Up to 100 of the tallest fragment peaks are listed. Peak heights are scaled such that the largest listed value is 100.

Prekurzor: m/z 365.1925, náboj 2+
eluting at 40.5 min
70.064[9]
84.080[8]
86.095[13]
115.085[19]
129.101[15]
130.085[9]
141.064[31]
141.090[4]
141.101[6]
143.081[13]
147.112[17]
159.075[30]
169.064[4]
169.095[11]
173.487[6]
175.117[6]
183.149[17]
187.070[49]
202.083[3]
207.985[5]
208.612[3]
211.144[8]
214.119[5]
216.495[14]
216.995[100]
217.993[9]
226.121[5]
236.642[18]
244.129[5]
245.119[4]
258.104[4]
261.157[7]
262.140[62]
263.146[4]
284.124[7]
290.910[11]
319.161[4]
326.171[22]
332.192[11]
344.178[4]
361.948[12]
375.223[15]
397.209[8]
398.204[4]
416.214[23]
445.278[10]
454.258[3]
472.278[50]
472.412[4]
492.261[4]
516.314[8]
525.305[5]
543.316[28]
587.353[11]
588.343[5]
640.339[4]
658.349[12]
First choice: ADAPIDK
Est. probability: 99%
Other contenders: -
Molecular formula: C31H52N8O12 | Calculated monoisotopic mass: 728.3705 Da | Precursor mass error: -0.0 ppm | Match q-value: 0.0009 | Measured neutral mass: 728.370 Da
Annotated peaks: y1 = 147.11; y2 = 262.14; y3 = 375.22; y4 = 472.28; y4(2+) = 236.64; y5 = 543.32; y6 = 658.35; b2 = 187.07; b3 = 258.10; y1-H2O = 129.10; y1-NH3 = 130.09; y2-H2O = 244.13; y4-H2O = 454.26; y5-H2O = 525.31; y6-H2O = 640.34; a2 = 159.08; AP-CO internal = 141.10; AP internal = 169.10; PI-CO internal = 183.15; PI internal = 211.14; DAP internal = 284.12; PID internal = 326.17; DAPI internal = 397.21; immonium P = 70.06; immonium K-NH3 = 84.08; immonium L/I = 86.10
Probably mixed in: AAAALAGGK (2+), giving b2 = 143.08; b3 = 214.12; y3 = 261.16; y4 = 332.19; y5 = 445.28; y6 = 516.31; y7 = 587.35

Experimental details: Sample details: organism: Saccharomyces cerevisiae. Proteins were subjected to digestion with trypsin. MS/MS fragmentation: HCD.